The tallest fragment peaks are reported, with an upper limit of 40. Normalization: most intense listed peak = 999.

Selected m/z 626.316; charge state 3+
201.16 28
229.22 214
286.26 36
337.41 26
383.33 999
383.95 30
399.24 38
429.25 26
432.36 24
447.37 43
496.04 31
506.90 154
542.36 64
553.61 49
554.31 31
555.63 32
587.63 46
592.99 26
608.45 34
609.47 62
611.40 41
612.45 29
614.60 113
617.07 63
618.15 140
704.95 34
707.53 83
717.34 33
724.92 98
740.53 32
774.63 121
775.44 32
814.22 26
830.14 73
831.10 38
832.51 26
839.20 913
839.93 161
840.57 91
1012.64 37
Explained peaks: y5 at 611.40; y6 +E at 740.53; y13(2+) at 774.63; y14(2+) +E at 839.20; b2 +TV at 201.16; b4 +EV at 429.25; b9(2+) at 496.04; y12(2+) or b13-18(2+) at 724.92
Peptide: TVEVFKDGNFETVYTK (confidence 90%)
Formula: C86H129N19O28; Calculated monoisotopic mass: 1875.9254 Da; Bond coverage: 6 of 15; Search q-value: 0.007; Precursor neutral mass: 1875.926 Da; Residues whose order the peaks leave open: T1-V2, F5-N9, T12-K16

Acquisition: The study covers Bathymodiolus thermophilus and Bathymodiolus azoricus. Experimental condition: material: gill tissue. The proteins were cleaved with trypsin. MS2 resolution: low (0.5 m/z tolerance).